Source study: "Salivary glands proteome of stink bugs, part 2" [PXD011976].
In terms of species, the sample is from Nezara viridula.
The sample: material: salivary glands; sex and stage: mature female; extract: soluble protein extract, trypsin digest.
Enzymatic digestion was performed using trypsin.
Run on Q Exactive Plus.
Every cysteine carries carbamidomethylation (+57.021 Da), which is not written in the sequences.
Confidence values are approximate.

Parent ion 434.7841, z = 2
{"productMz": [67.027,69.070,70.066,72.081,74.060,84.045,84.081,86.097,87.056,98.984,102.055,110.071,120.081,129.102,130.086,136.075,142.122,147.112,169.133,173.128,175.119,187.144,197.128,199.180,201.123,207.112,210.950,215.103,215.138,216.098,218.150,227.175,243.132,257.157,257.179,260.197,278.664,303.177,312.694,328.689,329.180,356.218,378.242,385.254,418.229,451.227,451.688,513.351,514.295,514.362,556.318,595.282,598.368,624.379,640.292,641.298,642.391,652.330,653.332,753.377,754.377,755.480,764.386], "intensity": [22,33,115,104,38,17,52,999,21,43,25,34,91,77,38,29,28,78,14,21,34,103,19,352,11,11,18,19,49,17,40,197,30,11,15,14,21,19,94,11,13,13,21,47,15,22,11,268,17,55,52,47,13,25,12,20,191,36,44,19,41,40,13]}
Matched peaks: 147.11 y1, 513.35 y4, 257.18 y4 2+, 642.39 y5, 755.48 y6, 378.24 y6 2+, 227.18 b2, 356.22 b3, 129.10 y1-H2O, 130.09 y1-NH3, 624.38 y5-H2O, 312.69 y5-H2O 2+, 199.18 a2, 215.14 internal-LE-CO, 243.13 internal-LE, 70.07 imm P, 84.05 imm E-H2O, 84.08 imm K-NH3, 86.10 imm L/I, 102.06 imm E
Hits:
1) LLEPIRK, highly likely, 90%
Molecular formula: C40H73N11O10
Calculated monoisotopic mass: 867.5542 Da
Precursor mass error: -0.6 ppm
Matched intensity: 67%
Cleavages seen: 4 of 6
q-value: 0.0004
Protein match: Tyrosine--tRNA ligase (NEZAVI_LOCUS1109, A0A9P0GVV7)
Protein's organism: Nezara viridula
Residues the ladder does not order: P4-R6